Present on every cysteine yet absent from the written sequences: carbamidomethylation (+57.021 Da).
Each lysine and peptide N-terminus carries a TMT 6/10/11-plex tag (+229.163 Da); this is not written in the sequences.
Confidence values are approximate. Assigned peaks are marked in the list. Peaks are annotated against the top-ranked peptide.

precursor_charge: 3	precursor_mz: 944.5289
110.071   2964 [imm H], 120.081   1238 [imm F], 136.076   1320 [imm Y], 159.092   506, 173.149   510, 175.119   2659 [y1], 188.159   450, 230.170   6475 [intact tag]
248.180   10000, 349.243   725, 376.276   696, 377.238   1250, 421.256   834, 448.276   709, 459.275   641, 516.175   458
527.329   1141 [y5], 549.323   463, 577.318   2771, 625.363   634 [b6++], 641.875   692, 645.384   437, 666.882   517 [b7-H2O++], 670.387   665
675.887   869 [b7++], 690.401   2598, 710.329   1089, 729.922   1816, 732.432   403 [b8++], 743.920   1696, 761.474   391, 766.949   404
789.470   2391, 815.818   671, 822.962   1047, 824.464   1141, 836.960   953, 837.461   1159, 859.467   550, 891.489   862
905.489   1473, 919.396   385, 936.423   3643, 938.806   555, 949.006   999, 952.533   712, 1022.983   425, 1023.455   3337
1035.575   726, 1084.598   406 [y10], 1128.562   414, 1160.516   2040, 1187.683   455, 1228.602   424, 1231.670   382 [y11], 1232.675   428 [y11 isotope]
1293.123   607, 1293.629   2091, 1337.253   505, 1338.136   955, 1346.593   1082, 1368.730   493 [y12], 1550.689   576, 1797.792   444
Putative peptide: EKEYLQTLHFDTLLDGVVPR, 90%
Formula: C124[13C]8H209N29[15N]2O37 | Calculated mass: 2830.5635 Da | Precursor error: +0.5 ppm | Explained intensity: 25% | Measured neutral mass: 2830.565 Da | Order taken from the database: E1-Q6, D11-D15, G16-P19

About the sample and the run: Sampled organism(s): Mus musculus. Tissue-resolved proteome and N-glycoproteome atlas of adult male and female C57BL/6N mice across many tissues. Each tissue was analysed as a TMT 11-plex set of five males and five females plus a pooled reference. Experimental condition: strain: C57BL/6N; sex: male and female mixed in TMT set. The protease used was trypsin. Fragmentation was carried out by HCD, with Orbitrap Exploris 240 as the instrument.